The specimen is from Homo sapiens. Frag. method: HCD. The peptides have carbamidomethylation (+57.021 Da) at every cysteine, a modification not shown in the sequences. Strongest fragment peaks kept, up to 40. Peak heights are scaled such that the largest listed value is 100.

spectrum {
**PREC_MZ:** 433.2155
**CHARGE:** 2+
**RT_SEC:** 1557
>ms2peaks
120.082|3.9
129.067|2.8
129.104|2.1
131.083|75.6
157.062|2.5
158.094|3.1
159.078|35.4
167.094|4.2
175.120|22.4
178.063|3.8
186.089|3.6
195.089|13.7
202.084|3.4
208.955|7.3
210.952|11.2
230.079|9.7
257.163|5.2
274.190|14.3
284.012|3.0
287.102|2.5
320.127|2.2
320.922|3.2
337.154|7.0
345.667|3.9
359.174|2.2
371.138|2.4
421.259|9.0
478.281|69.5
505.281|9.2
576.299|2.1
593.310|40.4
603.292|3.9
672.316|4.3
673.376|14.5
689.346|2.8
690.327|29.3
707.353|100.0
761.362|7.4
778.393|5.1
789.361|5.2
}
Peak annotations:
175.120 → y1 +R
274.190 → y2 +V
421.259 → y3 +F
478.281 → y4 +G
593.310 → y5 +D
707.353 → y6 +N
778.393 → y7 +A
159.078 → b2 +SA
158.094 → y1-NH3
257.163 → y2-NH3
689.346 → y6-H2O
690.327 → y6-NH3
345.667 → y6-NH3^2+
761.362 → y7-NH3
131.083 → a2
186.089 → internal-AN
202.084 → internal-ND-CO
230.079 → internal-ND
287.102 → internal-NDG
320.127 → internal-DGF
120.082 → F immonium
Possible identities:
1) SANDGFVR (prob. 99%)
Mods: none
Elemental formula: C36H56N12O13
Calculated monoisotopic mass: 864.4090 Da
Bond coverage: 7 of 7
Organism: Homo sapiens
Neutral mass: 864.416 Da